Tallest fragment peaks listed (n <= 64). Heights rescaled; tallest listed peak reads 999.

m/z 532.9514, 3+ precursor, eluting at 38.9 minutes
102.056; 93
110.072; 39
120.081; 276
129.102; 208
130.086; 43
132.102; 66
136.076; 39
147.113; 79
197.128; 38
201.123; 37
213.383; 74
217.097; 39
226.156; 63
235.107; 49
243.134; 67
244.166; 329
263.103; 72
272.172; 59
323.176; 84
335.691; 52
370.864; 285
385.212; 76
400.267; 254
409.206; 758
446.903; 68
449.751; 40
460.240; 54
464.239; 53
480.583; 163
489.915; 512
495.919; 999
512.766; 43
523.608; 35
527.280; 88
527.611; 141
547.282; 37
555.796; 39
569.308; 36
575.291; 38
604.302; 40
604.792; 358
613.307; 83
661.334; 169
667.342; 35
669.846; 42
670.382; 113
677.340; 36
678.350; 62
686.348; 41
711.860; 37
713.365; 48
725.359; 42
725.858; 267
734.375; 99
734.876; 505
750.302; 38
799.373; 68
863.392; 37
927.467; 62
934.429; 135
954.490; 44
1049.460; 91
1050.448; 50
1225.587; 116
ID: KPTREWEPLSEPK [0.99]
Modifications: none
Chemical formula: C72H113N19O22
Calculated monoisotopic mass: 1595.8308 Da
Precursor error: +1.0 ppm
Bonds covered: 7 of 12
Source protein: Calcium/calmodulin-dependent protein kinase kinase 2 (Camkk2, Q8C078)
Organism: Mus musculus
Measured neutral mass: 1595.832 Da
Residues the ladder does not order: T3-E7, S10-E11
Assignments: {"y1": 147.113, "y2": 244.166, "y4": 460.240, "y6": 670.382, "y6 2+": 335.691, "y11 2+": 686.348, "y12 2+": 734.876, "b2": 226.156, "b7": 927.467, "b7 2+": 464.239, "b8 2+": 512.766, "b9 2+": 569.308, "b11 2+": 677.340, "y1-H2O": 129.102, "y1-NH3": 130.086, "b10-NH3 2+": 604.302, "precursor-NH3 3+": 527.280, "internal PTREWE": 799.373, "E immonium": 102.056, "precursor-NH3 3+ isotope": 527.611}

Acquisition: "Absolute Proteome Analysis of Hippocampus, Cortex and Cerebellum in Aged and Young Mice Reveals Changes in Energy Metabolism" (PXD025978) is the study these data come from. The sample was obtained from Mus musculus. Sample details: strain: C57BL/10J; extract: SDS lysate, MED FASP LysC and trypsin digest. The protease here was trypsin. Acquired on Q Exactive HF with HCD.